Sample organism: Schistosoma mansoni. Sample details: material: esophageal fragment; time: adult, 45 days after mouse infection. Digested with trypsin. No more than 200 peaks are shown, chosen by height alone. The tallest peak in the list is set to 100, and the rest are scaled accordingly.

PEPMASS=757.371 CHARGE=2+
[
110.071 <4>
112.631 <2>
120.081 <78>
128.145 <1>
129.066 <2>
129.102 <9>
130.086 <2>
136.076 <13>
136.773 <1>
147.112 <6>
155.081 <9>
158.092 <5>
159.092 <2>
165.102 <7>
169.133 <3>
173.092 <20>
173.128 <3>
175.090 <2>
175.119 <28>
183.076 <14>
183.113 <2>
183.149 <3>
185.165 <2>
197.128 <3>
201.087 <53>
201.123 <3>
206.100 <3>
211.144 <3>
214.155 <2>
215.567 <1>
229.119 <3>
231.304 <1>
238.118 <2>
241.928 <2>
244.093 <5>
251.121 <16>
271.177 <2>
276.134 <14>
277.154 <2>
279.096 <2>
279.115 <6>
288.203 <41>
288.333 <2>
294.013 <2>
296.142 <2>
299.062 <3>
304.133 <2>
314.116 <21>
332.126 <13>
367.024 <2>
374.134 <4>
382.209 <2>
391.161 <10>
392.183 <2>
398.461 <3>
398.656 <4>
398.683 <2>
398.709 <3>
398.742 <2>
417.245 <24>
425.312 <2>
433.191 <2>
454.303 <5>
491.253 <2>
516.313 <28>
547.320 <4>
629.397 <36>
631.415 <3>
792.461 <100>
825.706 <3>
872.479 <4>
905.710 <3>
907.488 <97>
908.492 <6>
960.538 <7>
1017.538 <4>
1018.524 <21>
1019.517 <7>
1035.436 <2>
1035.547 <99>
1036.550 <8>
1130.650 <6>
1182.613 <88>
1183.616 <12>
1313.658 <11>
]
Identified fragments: y6 = 792.461 | y8 = 1035.547 | y7 = 907.488 | y9 = 1182.613 | imm(F) = 120.081 | b2 = 201.087 | y2 = 288.203 | y5 = 629.397 | y1 = 175.119 | y4 = 516.313 | y3 = 417.245 | y8-NH3 = 1018.524 | b3-H2O = 314.116 | a2 = 173.092 | internal MF-CO = 251.121 | b2-H2O = 183.076 | internal FQ = 276.134 | imm(Y) = 136.076 | b3 = 332.126 | y9 iso1 = 1183.616 | y10 = 1313.658 | internal FQD = 391.161 | y8 iso1 = 1036.550 | internal MF = 279.115 | y7 iso1 = 908.492 | internal QD = 244.093 | y1-NH3 = 158.092 | y8-H2O = 1017.538 | internal VE-CO = 201.123 | internal VE = 229.119 | internal DYL = 392.183 | internal YL = 277.154 | internal DYLV = 491.253 | y2-NH3 = 271.177 | internal DY = 279.096 | a3 = 304.133
Leading candidate: EAMFQDYLVELR
Certainty: very high
PTMs: none | Molecular formula: C68H104N16O21S | Matched intensity: 85% | Cleavages seen: 10 of 11 | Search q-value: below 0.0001 | Neutral mass: 1512.727 Da